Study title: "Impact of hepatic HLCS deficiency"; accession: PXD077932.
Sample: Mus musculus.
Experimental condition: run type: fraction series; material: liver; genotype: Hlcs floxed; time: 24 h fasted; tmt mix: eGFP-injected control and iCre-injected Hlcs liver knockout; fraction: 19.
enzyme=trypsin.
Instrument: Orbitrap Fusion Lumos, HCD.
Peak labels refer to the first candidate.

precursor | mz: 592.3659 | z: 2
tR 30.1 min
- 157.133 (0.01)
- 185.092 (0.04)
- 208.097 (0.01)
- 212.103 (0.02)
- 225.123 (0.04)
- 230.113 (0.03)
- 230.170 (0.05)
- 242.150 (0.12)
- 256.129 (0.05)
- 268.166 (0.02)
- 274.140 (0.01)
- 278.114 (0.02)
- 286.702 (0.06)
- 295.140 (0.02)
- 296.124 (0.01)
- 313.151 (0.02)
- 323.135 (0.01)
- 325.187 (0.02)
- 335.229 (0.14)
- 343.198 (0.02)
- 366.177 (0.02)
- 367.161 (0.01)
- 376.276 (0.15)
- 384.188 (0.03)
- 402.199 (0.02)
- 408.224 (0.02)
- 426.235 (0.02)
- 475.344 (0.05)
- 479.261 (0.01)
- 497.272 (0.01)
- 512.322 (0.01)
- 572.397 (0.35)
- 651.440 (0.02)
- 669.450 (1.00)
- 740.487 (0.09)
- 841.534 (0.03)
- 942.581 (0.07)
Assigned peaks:
376.276	y1
475.344	y2
572.397	y3
669.450	y4
335.229	y4++
740.487	y5
841.534	y6
942.581	y7
242.150	b2
343.198	b3
651.440	y4-H2O
225.123	b2-NH3
325.187	b3-H2O
426.235	b4-H2O
497.272	b5-H2O
212.103	internal QT-H2O
230.113	internal QT
256.129	internal TTA-H2O
274.140	internal TTA
402.199	internal QTTA
230.170	intact tag
Leading candidate: IQTTAPPVK[TMT6plex] - high
PTMs: a TMT 6/10/11-plex tag on K9
Calculated mass: 1182.7175 Da
Mass error: -0.2 ppm
Measured neutral mass: 1182.717 Da
Residues the ladder does not order: I1-Q2